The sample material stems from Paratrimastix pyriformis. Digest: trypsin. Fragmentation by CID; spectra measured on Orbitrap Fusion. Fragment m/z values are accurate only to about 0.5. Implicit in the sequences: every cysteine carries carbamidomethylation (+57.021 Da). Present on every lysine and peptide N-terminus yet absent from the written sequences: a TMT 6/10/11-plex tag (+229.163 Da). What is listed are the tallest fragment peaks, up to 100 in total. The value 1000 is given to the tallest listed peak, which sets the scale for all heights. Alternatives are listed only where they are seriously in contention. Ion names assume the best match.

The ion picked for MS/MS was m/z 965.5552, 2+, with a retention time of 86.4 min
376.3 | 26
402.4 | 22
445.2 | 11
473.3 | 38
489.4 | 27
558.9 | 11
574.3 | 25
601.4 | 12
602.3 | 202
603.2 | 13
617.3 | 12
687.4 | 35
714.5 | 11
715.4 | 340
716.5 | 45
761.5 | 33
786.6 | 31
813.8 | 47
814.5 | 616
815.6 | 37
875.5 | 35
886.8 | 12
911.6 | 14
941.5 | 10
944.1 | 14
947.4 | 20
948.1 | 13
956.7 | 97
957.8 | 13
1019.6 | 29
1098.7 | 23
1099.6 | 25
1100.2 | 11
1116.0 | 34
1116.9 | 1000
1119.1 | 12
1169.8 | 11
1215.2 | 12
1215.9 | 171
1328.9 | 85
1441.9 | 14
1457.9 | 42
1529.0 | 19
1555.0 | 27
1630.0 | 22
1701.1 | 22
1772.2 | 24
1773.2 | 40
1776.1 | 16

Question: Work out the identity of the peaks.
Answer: y9 (1116.9), b6 (814.5), b5 (715.4), b4 (602.3), y10 (1215.9), prec-18(2+) (956.7), y11 (1328.9), b5+i (716.5), y12 (1457.9), b3 (473.3), y6 (875.5), y5 (761.5), a6 (786.6), y8 (1019.6), y2 (489.4), b14 (1555.0), y1 (376.3), a4 (574.3), y9-17 (1099.6), y9-18 (1098.7), b2 (402.4), y14 (1630.0), b7 (911.6), b4+i (603.2), b10 (1169.8)

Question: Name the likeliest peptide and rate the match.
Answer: ATAEIVPGSNGSQLK (very high, 99%)

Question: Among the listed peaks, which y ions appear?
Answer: y1, y2, y5, y6, y8, y9, y10, y11, y12 and y14.